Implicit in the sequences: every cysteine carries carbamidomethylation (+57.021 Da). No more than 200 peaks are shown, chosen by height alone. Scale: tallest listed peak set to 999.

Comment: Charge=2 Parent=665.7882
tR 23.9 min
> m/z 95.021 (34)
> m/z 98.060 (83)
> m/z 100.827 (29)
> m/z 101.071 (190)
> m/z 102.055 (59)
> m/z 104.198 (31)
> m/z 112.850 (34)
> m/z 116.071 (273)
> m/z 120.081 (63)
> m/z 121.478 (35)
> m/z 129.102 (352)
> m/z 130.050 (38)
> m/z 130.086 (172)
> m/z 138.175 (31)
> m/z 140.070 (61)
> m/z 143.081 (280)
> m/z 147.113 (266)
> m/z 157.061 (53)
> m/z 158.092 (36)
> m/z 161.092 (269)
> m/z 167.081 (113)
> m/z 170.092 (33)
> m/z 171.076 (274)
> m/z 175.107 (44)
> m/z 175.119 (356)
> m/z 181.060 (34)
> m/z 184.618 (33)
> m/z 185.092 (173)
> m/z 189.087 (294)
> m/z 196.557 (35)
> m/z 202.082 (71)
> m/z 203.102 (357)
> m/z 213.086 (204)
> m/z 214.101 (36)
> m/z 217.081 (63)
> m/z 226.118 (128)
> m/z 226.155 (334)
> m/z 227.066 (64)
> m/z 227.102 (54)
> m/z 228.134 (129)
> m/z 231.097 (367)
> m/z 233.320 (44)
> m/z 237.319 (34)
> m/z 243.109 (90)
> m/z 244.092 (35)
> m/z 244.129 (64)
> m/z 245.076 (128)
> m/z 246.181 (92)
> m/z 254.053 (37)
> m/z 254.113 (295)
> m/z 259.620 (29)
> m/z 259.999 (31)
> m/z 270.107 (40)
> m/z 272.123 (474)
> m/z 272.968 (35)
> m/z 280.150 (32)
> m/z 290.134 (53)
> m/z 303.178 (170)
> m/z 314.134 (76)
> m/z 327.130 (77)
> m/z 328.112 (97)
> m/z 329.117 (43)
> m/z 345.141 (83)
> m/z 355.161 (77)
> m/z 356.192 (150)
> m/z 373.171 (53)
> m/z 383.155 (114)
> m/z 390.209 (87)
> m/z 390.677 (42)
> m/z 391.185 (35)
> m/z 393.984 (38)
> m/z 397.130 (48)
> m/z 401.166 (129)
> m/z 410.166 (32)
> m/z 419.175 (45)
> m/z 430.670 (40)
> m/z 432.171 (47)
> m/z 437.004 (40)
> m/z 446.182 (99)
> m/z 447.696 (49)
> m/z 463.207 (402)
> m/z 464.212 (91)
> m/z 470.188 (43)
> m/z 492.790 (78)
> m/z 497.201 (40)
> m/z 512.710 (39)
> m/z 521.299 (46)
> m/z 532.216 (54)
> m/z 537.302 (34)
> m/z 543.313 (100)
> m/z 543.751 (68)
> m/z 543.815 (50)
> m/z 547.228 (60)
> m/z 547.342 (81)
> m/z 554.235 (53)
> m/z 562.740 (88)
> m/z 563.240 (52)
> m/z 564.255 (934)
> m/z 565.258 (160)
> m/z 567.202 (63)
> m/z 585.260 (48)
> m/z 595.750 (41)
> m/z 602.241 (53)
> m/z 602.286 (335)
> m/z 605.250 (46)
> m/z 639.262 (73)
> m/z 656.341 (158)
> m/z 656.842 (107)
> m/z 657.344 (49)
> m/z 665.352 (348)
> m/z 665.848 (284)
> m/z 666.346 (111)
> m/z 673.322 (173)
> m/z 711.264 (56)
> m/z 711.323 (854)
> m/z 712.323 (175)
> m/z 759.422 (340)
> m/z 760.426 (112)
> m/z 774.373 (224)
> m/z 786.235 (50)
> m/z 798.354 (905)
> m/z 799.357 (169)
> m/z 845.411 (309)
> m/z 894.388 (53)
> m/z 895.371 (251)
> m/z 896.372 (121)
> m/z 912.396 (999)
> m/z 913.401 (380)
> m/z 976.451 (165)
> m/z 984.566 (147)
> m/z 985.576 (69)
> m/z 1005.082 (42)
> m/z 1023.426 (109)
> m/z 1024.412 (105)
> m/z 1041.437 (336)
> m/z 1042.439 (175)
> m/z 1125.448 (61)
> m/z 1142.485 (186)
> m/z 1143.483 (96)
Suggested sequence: STTENSFTCQR
Est. probability: 0.99
PTMs: only the fixed ones
Molecular formula: C52H83N17O22S
Calculated mass: 1329.5619 Da
Mass error: -0.1 ppm
Cleavages seen: 9 of 10
Protein match: Plasminogen (PLG, A0A671V3J7)
Residues: 201-211
Organism: Sparus aurata
Measured neutral mass: 1329.562 Da
Assigned peaks: 912.40 [y7] | 564.26 [y4] | 798.35 [y6] | 711.32 [y5] | 272.12 [b3-H2O] | 463.21 [y3] | 913.40 [y7 isotope] | 231.10 [internal-TE] | 203.10 [internal-TT] | 175.12 [y1] | 1041.44 [y8] | 189.09 [b2] | 171.08 [b2-H2O] | 161.09 [a2] | 895.37 [y7-NH3] | 213.09 [internal-TE-H2O] | 101.07 [imm. Q] | 1142.49 [y9] | 1042.44 [y8 isotope] | 712.32 [y5 isotope] | 185.09 [internal-TT-H2O] | 303.18 [y2] | 799.36 [y6 isotope] | 565.26 [y4 isotope] | 401.17 [b4-H2O] | 896.37 [y7-NH3 isotope] | 1023.43 [y8-H2O] | 1024.41 [y8-NH3] | 446.18 [y3-NH3] | 1143.48 [y9 isotope] | 464.21 [y3 isotope] | 562.74 [y9-H2O²⁺] | 345.14 [internal-TEN] | 327.13 [internal-TEN-H2O] | 202.08 [internal-NS] | 120.08 [imm. F] | 547.23 [y4-NH3] | 102.06 [imm. E] | 894.39 [y7-H2O] | 290.13 [b3] | 602.24 [b6-H2O] | 563.24 [y9-H2O²⁺ isotope] | 447.70 [y7-H2O²⁺] | 432.17 [internal-TENS] | 419.18 [b4] | 175.11 [internal-TT-CO] | 390.68 [y6-H2O²⁺] | 512.71 [y8-NH3²⁺] | 158.09 [y1-NH3] | 244.09 [internal-EN]

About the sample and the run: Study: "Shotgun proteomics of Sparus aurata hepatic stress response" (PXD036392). Organism(s): Sparus aurata. Sample conditions: material: liver; trial: net handling; time: 45 days. Proteolysis was carried out with trypsin. Analysis was carried out on Q Exactive.